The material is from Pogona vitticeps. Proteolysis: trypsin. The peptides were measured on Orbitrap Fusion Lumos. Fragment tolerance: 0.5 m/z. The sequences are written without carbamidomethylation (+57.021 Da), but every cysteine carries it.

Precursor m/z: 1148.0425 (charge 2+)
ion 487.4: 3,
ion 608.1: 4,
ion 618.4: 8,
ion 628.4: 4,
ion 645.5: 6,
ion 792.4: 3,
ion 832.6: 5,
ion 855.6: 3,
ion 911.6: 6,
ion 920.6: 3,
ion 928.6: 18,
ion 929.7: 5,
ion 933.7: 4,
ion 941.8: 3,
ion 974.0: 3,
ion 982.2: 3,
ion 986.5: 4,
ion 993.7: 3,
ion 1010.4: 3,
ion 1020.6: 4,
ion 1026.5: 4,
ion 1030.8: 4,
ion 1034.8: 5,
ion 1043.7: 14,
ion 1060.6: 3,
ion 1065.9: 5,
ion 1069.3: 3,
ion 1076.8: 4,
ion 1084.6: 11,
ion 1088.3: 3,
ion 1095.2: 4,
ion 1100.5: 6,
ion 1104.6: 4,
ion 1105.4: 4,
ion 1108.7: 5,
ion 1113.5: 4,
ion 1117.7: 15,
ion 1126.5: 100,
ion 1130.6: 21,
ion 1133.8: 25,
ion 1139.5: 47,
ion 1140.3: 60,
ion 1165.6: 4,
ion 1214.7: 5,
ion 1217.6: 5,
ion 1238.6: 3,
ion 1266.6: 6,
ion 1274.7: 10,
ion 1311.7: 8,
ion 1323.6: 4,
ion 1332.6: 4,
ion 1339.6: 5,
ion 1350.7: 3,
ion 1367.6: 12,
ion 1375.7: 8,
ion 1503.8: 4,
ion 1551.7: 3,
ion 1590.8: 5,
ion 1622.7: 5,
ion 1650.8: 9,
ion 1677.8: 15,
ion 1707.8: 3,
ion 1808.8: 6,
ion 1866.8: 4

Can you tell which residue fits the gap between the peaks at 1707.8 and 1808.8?
The separation is 101.0, consistent with threonine (T) at residue mass 101.0.

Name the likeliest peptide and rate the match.
SRTGSESSQTGSTTPSVGTGPTGR
Confidence: near certain

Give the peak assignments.
487.4 y_5; 618.4 b_6; 628.4 y_7-17; 645.5 y_7; 792.4 b_8; 928.6 y_10; 929.7 y_10 M+1; 1026.5 y_22^2; 1060.6 b_11-18; 1104.6 y_23^2; 1113.5 y_12-17; 1130.6 y_12; 1165.6 b_12; 1217.6 y_13; 1238.6 a_13; 1266.6 b_13; 1274.7 y_14; 1339.6 a_14; 1350.7 b_14-17; 1367.6 b_14; 1375.7 y_15; 1503.8 y_16; 1551.7 b_16; 1590.8 y_17; 1622.7 a_17; 1650.8 b_17; 1677.8 y_18; 1707.8 b_18; 1808.8 b_19